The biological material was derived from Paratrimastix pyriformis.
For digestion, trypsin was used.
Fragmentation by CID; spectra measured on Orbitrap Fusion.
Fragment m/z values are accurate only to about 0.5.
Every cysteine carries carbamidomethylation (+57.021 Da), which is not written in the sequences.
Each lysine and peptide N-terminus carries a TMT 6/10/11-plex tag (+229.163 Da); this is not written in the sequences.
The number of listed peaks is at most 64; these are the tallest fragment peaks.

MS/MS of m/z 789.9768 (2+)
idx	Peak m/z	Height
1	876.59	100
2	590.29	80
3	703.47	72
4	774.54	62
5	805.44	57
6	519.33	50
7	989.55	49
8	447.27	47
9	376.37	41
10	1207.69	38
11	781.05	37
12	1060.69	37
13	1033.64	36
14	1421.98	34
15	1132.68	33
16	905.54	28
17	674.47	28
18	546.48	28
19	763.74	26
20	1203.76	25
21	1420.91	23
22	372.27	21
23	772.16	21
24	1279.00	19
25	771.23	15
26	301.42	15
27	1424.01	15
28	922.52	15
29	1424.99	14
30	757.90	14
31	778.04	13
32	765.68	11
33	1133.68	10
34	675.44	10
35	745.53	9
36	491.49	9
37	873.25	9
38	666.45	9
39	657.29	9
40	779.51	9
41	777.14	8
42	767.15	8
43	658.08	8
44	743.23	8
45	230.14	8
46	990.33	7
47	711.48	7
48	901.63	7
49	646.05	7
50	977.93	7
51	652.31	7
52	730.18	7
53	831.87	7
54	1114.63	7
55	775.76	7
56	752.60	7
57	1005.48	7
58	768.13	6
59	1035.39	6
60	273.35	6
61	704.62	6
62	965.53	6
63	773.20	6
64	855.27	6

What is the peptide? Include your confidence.
AAFAIAMQVAK (prob. 99%)

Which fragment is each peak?
273.35 a1, 301.42 b1, 372.27 b2, 376.37 y1, 447.27 y2, 491.49 a3, 519.33 b3, 546.48 y3, 590.29 b4, 674.47 y4, 675.44 y4 isotope, 703.47 b5, 704.62 b5 isotope, 774.54 b6, 781.05 p-H2O++, 805.44 y5, 876.59 y6, 905.54 b7, 989.55 y7, 1033.64 b8, 1060.69 y8, 1114.63 b9-H2O, 1132.68 b9, 1133.68 b9 isotope, 1203.76 b10, 1207.69 y9

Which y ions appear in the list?
y1, y2, y3, y4, y5, y6, y7, y8 and y9.

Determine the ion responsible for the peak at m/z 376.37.
The peak at m/z 376.37 is assigned to y1, which represents the last residue (K), charge 1+.

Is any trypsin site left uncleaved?
None present.

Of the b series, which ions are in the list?
b1, b2, b3, b4, b5, b6, b7, b8, b9 and b10.